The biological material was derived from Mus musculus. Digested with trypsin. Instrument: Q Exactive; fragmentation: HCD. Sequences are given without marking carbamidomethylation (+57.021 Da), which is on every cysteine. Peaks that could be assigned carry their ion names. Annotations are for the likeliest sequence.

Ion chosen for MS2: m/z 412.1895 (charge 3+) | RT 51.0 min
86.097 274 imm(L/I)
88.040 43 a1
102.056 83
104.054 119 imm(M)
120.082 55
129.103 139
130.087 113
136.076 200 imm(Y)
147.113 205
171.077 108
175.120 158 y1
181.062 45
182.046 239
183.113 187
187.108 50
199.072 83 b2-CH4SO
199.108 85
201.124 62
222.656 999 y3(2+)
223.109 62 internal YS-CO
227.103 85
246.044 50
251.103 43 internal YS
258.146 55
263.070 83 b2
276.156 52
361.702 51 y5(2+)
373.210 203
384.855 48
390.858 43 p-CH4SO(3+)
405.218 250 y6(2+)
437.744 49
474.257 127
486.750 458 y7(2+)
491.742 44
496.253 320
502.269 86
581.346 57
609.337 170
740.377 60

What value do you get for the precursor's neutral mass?
Neutral mass: 1233.547 Da; formula: (m/z − 1.00728) × 3.

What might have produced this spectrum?
DM[Oxidation]YSYDIRR
ID confidence: very strong, 99%
Alternatives: none close

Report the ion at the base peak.
The ion at m/z 222.656 is y3(2+), corresponding to the last 3 residues (IRR), charge 2+.